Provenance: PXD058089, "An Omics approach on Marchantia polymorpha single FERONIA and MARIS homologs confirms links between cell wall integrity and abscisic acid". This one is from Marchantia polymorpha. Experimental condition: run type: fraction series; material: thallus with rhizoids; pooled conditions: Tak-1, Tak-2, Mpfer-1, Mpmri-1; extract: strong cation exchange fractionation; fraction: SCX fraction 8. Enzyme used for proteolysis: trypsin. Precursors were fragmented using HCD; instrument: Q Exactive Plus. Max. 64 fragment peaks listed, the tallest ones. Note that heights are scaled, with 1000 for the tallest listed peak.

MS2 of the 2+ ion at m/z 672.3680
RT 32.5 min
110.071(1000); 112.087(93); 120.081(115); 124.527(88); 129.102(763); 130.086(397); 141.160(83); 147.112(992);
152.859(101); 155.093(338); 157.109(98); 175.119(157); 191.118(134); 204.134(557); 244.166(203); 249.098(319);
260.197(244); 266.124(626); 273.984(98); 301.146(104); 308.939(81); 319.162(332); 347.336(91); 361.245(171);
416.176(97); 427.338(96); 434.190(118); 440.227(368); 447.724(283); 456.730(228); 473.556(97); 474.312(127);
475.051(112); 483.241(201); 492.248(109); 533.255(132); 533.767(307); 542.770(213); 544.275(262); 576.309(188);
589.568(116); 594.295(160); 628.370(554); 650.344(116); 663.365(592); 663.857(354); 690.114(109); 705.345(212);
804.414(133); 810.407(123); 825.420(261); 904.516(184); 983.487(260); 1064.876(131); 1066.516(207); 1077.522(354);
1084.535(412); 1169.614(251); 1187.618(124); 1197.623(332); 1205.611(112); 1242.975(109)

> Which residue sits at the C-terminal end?
Lysine [K].

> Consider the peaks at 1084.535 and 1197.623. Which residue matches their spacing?
The distance between the peaks is 113.088, which fits the residue mass of leucine or isoleucine (L/I), 113.084.

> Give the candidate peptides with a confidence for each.
RPADINSASATIK
P(correct): 99%
Also possible: -

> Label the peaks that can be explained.
- 112.087: imm R-NH3
- 129.102: y1-H2O
- 130.086: y1-NH3
- 147.112: y1
- 260.197: y2
- 361.245: y3
- 440.227: b4
- 447.724: b9-H2O++
- 456.730: b9++
- 483.241: b10-H2O++
- 492.248: b10++
- 533.767: b11-H2O++
- 542.770: b11++
- 663.365: precursor-H2O++
- 663.857: precursor-NH3++
- 825.420: b8
- 904.516: y9
- 983.487: b10
- 1066.516: b11-H2O
- 1084.535: b11
- 1169.614: y12-H2O
- 1187.618: y12
- 1197.623: b12

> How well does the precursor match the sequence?
From the calculated m/z, 672.3675, an error of +0.7 ppm follows.

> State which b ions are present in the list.
b4, b8, b9, b10, b11 and b12.

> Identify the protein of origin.
RING-type E3 ubiquitin transferase (Mp_6g01260, A0AAF6BMB9), residues 297 to 309 (shared; other genes: 1).

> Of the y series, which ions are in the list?
y1, y2, y3, y9 and y12.